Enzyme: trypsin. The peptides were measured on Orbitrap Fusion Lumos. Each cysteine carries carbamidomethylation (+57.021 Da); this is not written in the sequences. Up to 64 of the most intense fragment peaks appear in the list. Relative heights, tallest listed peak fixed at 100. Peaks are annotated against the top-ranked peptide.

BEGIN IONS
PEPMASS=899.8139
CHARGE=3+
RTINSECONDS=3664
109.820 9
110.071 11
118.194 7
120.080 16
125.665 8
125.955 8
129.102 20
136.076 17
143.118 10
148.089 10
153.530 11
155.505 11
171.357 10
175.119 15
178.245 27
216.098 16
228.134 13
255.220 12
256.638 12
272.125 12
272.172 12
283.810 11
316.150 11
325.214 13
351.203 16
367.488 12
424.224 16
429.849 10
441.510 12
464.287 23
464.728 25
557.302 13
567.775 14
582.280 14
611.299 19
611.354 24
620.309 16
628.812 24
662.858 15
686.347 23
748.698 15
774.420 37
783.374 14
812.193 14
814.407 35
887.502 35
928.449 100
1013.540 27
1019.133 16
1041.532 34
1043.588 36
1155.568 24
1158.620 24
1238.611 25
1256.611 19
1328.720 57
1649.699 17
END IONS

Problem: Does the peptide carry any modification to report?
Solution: No, nothing to report.

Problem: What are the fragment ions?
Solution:
351.203: y3 +GFK
464.287: y4 +L
611.354: y5 +F
774.420: y6 +Y
887.502: y7 +L
1043.588: y9 +GV
1158.620: y10 +D
1328.720: y12 +GL
557.302: b5
686.347: b6 +E
814.407: b7 +Q
928.449: b8 +N
464.728: b8++
1041.532: b9 +I
1155.568: b10 +N
1256.611: b11 +T
628.812: b11++
129.102: y1-H2O
120.080: b2-NH3++
1238.611: b11-H2O
620.309: b11-NH3++
1013.540: a9
216.098: int. NT
228.134: int. NI
272.125: int. DGV
424.224: int. LYF
136.076: imm(Y)

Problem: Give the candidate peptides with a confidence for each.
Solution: VRETAEQNINTIGLDGVLYFLGFK - near certain

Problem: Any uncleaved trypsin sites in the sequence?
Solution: The sequence shows 1: after R2.

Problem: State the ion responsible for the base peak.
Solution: The m/z 928.449 peak is b8, meaning the first 8 residues (VRETAEQN), charge 1+.

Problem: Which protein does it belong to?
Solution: Phosphoserine phosphatase (PI172_0925, A0AAD1BI94), residues 382 to 405 (not unique: other genes encoding it, 2).

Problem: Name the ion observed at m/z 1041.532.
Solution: m/z 1041.532 represents b9, namely the first 9 residues (VRETAEQNI), charge 1+.